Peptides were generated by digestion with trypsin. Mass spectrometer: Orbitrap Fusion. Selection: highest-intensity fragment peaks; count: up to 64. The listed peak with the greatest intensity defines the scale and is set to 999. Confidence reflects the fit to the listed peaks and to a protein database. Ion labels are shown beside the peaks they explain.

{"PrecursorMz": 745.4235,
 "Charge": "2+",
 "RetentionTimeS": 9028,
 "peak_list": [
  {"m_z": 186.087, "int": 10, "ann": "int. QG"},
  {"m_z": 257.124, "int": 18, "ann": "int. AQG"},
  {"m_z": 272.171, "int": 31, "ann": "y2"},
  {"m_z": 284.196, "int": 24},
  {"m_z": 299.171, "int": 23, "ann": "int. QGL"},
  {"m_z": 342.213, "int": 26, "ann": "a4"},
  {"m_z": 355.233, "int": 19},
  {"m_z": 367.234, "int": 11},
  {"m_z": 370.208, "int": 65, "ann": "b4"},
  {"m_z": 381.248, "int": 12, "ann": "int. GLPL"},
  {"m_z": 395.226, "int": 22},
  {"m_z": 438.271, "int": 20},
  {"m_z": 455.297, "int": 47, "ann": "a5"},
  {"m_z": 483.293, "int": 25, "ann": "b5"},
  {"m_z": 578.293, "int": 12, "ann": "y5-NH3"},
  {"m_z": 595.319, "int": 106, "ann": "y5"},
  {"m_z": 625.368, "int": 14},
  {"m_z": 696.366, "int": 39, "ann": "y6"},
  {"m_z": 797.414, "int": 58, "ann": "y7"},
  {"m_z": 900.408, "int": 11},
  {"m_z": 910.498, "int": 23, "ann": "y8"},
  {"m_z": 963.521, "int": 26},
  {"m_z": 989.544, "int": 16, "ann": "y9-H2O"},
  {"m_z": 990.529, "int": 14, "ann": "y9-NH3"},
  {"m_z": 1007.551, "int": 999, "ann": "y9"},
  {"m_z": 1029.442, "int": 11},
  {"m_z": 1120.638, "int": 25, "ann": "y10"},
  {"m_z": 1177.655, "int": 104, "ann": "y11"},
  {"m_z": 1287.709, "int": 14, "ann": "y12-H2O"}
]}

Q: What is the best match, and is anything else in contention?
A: IAQGLPLTTPPEPR
Match probability: 99%
Alternative assignments: -

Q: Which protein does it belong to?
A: biotin carboxylase (FOC40_07055, A0A857AAY4), residues 313 to 326; the same sequence is also encoded elsewhere (other genes: 2).

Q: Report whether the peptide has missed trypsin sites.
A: No, none.

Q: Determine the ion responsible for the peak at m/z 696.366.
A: Peak m/z 696.366 -> y6: the last 6 residues (TPPEPR), charge 1+.

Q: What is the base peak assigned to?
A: Identity of m/z 1007.551: y9 - the last 9 residues (PLTTPPEPR), charge 1+.